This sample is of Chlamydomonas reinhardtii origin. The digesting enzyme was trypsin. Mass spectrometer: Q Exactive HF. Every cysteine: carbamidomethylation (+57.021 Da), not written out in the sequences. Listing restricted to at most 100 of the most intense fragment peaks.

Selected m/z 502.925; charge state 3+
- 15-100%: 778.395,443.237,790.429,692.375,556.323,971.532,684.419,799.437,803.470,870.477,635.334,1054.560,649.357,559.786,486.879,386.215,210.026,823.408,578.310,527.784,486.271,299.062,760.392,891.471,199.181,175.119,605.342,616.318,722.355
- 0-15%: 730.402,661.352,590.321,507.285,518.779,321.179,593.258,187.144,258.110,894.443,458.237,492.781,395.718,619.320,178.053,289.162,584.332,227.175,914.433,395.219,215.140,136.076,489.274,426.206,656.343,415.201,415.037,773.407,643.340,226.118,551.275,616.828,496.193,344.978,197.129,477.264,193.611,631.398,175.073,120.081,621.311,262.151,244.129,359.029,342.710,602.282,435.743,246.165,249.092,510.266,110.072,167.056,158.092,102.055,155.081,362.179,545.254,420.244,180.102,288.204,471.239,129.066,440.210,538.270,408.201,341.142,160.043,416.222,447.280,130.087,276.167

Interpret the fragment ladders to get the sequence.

With m/z 502.925 and charge 3+, the precursor has a neutral mass of 1505.753 Da.

From a start of water plus a proton (19.018), the y ions read from the C-terminal end:
y1 175.119: +156.101 = R
y 289.162: +114.043 = possibly N, or G + G
y 386.215: +97.053 = P
y 443.237: +57.022 = G
y 556.323: +113.086 = L/I
y 684.419: +128.096 = K
y 799.437: +115.018 = D
y 870.477: +71.040 = A
y 971.532: +101.055 = T
What remains between the final y ion and the whole peptide (MH+)? 535.23 = an unread stretch

Putting the steps together: <gap 535.23>TADKLGP<gap 114.043>R. This is not a full sequence. L = Leu or Ile.

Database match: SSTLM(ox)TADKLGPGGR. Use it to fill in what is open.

535.23: SSTLM(ox), 535.231 by calculation
114.043: GG, 114.043 by calculation
The whole peptide comes to 1505.751 Da, against 1505.753 measured.

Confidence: almost certain, 99%
Fragment ions:
158.09  y_1-17
175.07  b_2
175.12  y_1
193.61  y_4(2+)
258.11  b_3-18
289.16  y_3
342.71  y_7(2+)
386.22  y_4
426.21  y_5-17
435.74  y_9(2+)
443.24  y_5
477.26  y_10-18(2+)
486.27  y_10(2+)
527.78  y_11-64(2+)
551.28  y_11-17(2+)
556.32  y_6
559.79  y_11(2+)
584.33  y_12-64(2+)
616.32  y_12(2+)
684.42  y_7
799.44  y_8
870.48  y_9
971.53  y_10
1054.56  y_11-64